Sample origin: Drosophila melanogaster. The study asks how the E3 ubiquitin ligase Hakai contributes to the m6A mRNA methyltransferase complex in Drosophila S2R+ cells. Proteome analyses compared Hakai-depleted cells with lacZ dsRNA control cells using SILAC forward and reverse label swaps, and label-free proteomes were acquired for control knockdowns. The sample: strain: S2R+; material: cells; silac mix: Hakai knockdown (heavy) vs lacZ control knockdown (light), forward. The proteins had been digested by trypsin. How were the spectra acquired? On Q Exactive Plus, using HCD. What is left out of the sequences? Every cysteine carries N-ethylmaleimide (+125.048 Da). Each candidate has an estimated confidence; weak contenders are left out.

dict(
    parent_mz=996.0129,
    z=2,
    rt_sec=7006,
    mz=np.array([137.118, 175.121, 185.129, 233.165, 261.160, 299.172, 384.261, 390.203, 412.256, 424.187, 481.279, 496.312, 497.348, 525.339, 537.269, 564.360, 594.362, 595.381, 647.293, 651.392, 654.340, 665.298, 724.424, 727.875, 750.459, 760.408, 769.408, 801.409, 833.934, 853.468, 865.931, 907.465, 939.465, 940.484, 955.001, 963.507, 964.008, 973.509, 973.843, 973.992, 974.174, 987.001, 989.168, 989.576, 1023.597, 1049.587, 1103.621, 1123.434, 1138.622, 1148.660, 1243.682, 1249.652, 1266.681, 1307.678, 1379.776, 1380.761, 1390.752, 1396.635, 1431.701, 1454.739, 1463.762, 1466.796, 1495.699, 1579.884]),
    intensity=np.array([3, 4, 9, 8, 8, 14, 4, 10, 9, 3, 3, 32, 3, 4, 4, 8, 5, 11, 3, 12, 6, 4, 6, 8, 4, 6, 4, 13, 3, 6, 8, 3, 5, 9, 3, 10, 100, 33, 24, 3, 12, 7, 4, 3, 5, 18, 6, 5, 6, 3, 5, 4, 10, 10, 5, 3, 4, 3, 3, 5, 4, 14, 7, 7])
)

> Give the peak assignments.
185.129 = y1, 496.312 = y4, 595.381 = y5, 724.424 = y6, 853.468 = y7, 989.576 = y8, 1103.621 = y9, 1307.678 = y11, 654.340 = y11^2+, 1454.739 = y12, 727.875 = y12^2+, 801.409 = y13^2+, 865.931 = y14^2+, 939.465 = y15^2+, 261.160 = b2, 390.203 = b3, 537.269 = b4, 1396.635 = b11, 1495.699 = b12, 1243.682 = y11-CH4SO, 1390.752 = y12-CH4SO, 769.408 = y13-CH4SO^2+, 833.934 = y14-CH4SO^2+, 907.465 = y15-CH4SO^2+, 1431.701 = b12-CH4SO, 233.165 = a2, 964.008 = p-CH4SO^2+, 987.001 = p-H2O^2+, 424.187 = internal FEF

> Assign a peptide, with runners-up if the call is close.
IFEFFGM(+15.99)NK(+8.01)EEVPTIR(+10.01)
How sure: 0.99
Other candidates: none in contention

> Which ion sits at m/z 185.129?
The ion observed at m/z 185.129 is y1. It represents the last residue (R), charge 1+.

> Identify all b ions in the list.
b2, b3, b4, b11 and b12.

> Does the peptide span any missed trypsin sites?
There are none.

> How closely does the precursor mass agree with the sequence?
The deviation from the calculated m/z of 996.0067 is +6.2 ppm.